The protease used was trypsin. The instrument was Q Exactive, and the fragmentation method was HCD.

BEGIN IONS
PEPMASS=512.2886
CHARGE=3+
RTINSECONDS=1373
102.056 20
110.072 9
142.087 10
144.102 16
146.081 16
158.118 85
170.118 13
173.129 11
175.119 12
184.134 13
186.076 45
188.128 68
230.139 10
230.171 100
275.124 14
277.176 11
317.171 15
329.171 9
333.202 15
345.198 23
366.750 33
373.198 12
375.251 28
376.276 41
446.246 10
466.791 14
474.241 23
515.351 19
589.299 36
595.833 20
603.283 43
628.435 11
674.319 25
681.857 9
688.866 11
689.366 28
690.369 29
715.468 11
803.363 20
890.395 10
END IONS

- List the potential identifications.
  [TMT6plex]-DEEAESLRK[TMT6plex] (99%)

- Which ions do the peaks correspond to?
  y1 376.276, y4(2+) 366.750, y6(2+) 466.791, y8(2+) 595.833, b1 345.198, b2 474.241, b3 603.283, b4 674.319, b5 803.363, b6 890.395, y2-NH3 515.351, y3-NH3 628.435, y4-NH3 715.468, a2 446.246, immonium E 102.056, whole tag 230.171

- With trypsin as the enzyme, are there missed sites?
  The peptide has 1, after R8.

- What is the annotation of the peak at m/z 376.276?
  m/z 376.276 is labelled y1, which refers to the last residue (K), charge 1+.

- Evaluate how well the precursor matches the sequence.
  The error is +2.3 ppm, given a calculated m/z of 512.2874.